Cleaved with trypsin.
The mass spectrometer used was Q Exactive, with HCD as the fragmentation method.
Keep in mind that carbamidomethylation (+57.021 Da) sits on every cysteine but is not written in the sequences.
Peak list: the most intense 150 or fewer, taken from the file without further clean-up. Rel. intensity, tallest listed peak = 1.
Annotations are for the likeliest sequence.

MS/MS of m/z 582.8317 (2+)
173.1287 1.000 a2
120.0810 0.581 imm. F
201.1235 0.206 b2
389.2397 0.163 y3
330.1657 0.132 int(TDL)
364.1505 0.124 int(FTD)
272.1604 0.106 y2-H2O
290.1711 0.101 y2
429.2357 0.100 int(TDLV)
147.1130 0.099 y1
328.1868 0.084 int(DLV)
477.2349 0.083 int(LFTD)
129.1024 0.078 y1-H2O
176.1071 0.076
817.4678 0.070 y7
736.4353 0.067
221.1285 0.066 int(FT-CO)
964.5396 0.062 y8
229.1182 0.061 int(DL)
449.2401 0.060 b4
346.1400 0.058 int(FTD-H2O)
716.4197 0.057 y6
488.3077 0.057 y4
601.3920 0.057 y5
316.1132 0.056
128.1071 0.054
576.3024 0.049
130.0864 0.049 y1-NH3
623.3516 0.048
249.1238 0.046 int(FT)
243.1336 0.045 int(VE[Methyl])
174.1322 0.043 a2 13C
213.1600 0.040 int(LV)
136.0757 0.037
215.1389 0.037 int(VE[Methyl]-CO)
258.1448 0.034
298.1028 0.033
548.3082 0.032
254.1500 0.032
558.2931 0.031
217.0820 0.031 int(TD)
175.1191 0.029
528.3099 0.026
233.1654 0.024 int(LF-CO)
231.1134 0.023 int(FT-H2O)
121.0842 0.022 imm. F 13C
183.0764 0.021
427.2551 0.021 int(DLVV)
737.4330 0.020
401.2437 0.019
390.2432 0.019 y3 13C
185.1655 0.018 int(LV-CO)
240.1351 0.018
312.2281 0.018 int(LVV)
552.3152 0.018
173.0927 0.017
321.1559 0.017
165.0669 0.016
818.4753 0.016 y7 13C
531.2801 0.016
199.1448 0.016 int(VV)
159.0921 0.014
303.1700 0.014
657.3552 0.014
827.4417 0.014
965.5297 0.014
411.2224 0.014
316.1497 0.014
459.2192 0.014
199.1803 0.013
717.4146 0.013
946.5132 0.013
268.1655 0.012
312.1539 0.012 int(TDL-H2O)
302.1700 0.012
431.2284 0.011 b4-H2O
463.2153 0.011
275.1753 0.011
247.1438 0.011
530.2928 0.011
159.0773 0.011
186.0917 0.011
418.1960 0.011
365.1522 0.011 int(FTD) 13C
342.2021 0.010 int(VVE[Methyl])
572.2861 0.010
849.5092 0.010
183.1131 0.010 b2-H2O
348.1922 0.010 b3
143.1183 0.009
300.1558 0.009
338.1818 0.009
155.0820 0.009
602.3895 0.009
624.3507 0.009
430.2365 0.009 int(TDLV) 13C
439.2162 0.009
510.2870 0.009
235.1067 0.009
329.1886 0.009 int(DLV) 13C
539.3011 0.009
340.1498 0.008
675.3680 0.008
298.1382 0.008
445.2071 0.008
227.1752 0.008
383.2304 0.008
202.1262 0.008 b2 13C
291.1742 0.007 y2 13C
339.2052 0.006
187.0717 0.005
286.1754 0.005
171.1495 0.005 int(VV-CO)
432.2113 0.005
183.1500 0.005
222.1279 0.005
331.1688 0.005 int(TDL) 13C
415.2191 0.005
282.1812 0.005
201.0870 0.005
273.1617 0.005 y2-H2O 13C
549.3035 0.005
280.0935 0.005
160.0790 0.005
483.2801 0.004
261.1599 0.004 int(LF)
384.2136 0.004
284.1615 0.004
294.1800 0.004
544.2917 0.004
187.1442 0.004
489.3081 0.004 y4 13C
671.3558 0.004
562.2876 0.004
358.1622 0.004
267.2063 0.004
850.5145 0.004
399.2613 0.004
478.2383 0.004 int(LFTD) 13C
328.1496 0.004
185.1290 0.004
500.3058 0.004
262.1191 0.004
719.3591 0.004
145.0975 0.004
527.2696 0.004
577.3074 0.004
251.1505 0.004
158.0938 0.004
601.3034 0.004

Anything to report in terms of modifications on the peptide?
Yes. Mods: methylation on E9.

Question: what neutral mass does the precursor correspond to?
1163.649 Da. Working: subtract the proton mass 1.00728 from the m/z, then multiply by 2.

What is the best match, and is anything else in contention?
{"SLFTDLVVE[Methyl]K": "probable, 90%"}

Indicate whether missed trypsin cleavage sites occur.
The peptide contains none.

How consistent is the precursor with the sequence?
The m/z should be 582.8292 in theory, so the error is +4.3 ppm.

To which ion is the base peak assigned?
The signal at m/z 173.1287 is annotated a2: the first 2 residues (SL), charge 1+, minus CO.

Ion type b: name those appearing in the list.
b2, b3 and b4.